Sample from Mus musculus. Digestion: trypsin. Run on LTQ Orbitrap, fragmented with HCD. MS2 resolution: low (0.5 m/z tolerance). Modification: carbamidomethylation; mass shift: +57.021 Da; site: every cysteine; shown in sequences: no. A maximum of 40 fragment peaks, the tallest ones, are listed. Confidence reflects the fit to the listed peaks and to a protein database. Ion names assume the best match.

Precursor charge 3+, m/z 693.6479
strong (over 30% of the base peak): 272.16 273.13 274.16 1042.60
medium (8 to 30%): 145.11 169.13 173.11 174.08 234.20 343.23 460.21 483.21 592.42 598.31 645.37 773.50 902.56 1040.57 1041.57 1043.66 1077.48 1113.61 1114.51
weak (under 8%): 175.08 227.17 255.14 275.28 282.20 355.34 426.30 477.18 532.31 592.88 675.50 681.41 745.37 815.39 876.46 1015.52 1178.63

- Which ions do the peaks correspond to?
  y2+ +PR (272.16); y4+ +PG (426.30); y5+ +G (483.21); y6+ +D (598.31); y7+ +M[+15.9949] (745.37); y8+ +M (876.46); y11+ +GGS (1077.48); y12+ +T (1178.63); b5+ (532.31); b6+ +L (645.37); b7+ +Q (773.50); y2-NH3+ (255.14); b10-H2O+ (1041.57)

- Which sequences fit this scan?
  TPM[+15.9949]SVLQQTGGSMM[+15.9949]DGPGPR
Estimated probability: 0.85
Competing matches: TPM[+15.9949]SVLQQTGGSM[+15.9949]MDGPGPR [0.10]

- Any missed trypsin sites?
  There are none.

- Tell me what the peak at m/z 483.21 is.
  You are looking at y5+ at m/z 483.21, which corresponds to the last 5 residues (GPGPR), charge 1+.

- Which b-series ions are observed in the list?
  b5, b6 and b7.